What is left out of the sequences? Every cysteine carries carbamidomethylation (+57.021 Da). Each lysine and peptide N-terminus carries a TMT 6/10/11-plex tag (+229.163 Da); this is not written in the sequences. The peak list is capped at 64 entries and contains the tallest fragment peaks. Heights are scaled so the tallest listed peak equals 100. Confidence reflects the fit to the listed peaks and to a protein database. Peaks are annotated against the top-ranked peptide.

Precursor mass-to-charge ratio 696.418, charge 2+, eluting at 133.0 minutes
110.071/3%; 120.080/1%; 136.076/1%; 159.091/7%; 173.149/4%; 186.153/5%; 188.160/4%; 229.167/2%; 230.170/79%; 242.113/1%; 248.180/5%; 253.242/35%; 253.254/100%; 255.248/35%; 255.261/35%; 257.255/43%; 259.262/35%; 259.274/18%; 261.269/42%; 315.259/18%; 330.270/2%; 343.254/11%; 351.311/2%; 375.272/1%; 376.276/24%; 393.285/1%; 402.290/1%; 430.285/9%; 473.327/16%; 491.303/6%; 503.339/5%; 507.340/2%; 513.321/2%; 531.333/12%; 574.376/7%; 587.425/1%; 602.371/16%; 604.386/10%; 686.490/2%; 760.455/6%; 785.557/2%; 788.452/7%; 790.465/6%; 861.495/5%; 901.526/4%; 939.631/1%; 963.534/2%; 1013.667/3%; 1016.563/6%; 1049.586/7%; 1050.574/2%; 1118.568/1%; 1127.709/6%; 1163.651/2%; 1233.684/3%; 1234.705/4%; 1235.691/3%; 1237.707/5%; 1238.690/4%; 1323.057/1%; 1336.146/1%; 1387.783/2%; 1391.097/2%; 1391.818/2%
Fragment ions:
* 230.170 = intact tag
* 376.276 = y(1)
* 315.259 = a(1)
* 602.371 = b(4)
* 531.333 = b(3)
* 343.254 = b(1)
* 604.386 = y(3)
* 430.285 = b(2)
* 159.091 = imm W
* 788.452 = b(5)
* 574.376 = a(4)
* 1049.586 = y(7)
* 790.465 = y(4)
* 760.455 = a(5)
* 491.303 = y(2)
* 1016.563 = b(7)
* 861.495 = y(5)
* 503.339 = a(3)
* 901.526 = b(6)
* 513.321 = b(3)-H2O
* 402.290 = a(2)
Best match: ISTAWLDK - 99%
Modifications: only the fixed ones
Elemental formula: C59[13C]8H108N12[15N]2O17
Calculated monoisotopic mass: 1390.8226 Da
Bond coverage: 7 of 7
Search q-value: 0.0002
Neutral mass: 1390.821 Da
Order taken from the database: none

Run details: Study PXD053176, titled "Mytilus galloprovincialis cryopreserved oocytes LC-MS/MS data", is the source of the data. The sample material stems from Mytilus galloprovincialis. Experimental condition: material: oocytes; multiplexed conditions: seawater control, DMSO 1.5 M, ethylene glycol 1.5 M, each cryoprotectant with flash freezing or monitored slow freezing; fraction: 7. Peptides were produced with trypsin as the protease. Spectra were acquired on LTQ Orbitrap Elite.